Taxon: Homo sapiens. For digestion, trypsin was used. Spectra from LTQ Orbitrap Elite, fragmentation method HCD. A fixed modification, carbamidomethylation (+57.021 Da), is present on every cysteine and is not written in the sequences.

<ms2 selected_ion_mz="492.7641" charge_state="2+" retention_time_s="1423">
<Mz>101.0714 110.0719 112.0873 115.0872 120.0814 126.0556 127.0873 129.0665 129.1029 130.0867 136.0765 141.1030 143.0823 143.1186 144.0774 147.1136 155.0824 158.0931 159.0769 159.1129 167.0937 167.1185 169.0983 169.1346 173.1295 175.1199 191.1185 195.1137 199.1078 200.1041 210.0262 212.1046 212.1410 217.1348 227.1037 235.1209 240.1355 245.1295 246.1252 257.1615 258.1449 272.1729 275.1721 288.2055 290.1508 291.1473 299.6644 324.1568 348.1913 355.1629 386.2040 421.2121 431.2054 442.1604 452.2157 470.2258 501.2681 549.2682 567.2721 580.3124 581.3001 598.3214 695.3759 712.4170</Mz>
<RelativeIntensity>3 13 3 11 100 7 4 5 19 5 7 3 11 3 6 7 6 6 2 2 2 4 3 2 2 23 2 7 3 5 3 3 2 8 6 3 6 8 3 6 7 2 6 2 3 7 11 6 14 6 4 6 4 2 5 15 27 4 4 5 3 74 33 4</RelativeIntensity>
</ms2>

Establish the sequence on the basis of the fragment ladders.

The precursor sits at m/z 492.7641 with charge 2+, so the neutral mass is 983.514 Da.

y ions, from the C-terminus, starting at water plus a proton (19.018):
y1 147.1136: +128.0958 = K
y2 275.1721: +128.0585 = Q
y4 501.2681: +226.0960 = a mass that would fit E + P
y5 598.3214: +97.0533 = P
y6 695.3759: +97.0545 = P
Subtract the last y ion from the whole peptide (MH+): 289.15 = an unresolved gap

b ladder (N-terminus first), start = proton (1.007):
b2 143.0823: +142.0750 = maybe A + A
b3 290.1508: +147.0685 = F

Partial sequence: (142.0750 Da)FPP(226.0960 Da)QK.

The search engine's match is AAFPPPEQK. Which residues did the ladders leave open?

AA weighs 142.074, for the gap of 142.0750.
PE weighs 226.095, for the gap of 226.0960.
Calculated mass 983.508 Da; observed 983.514 Da.

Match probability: 99%
Annotation: 101.0714 -> imm(Q), 115.0872 -> a2, 120.0814 -> imm(F), 129.1029 -> y1-18, 130.0867 -> y1-17, 143.0823 -> b2, 147.1136 -> y1, 167.1185 -> internal PP-28, 195.1137 -> internal PP, 199.1078 -> internal PE-28, 217.1348 -> internal FP-28, 227.1037 -> internal PE, 245.1295 -> internal FP, 257.1615 -> y2-18, 258.1449 -> y2-17, 275.1721 -> y2, 290.1508 -> b3, 291.1473 -> y5-17^2, 299.6644 -> y5^2, 324.1568 -> internal PPE, 348.1913 -> y6^2, 355.1629 -> internal PEQ, 386.2040 -> y3-18, 421.2121 -> internal PPPE, 452.2157 -> internal PPEQ, 501.2681 -> y4, 549.2682 -> internal PPPEQ, 580.3124 -> y5-18, 598.3214 -> y5, 695.3759 -> y6